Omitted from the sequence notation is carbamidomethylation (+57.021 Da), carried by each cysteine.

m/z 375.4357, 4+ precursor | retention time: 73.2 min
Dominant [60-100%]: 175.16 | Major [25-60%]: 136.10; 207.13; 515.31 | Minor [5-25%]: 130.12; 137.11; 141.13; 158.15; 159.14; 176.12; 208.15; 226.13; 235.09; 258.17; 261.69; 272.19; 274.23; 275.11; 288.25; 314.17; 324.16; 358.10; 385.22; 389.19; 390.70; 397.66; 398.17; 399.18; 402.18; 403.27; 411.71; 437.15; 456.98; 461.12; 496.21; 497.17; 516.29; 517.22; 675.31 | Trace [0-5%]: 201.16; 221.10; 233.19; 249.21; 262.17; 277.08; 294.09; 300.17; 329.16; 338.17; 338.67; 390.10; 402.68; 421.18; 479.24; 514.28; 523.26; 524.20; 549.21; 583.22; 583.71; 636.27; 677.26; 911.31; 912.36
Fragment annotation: y1 = 175.16; y3 = 402.18; y4^2 = 275.11; y5 = 677.26; y8^3 = 324.16; y9^2 = 514.28; b4 = 358.10; b10^2 = 411.71; a2 or y1-17 = 158.15
Peptide: ANATGGGGHVQM(ox)VQR
Certainty: 99%
Modifications: oxidation on M12; Chemical formula: C59H99N23O21S; Mass error: +2.0 ppm; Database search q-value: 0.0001; Organism: Mus musculus; Order not shown by the fragments: A1-T4, G8-V10, V13-Q14

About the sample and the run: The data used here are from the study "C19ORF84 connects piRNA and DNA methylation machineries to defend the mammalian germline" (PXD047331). Sample from Mus musculus. Proteolysis was carried out with trypsin. The fragmentation method was HCD, and the measurements were made on Orbitrap Fusion Lumos. MS2 resolution: low (0.5 m/z tolerance).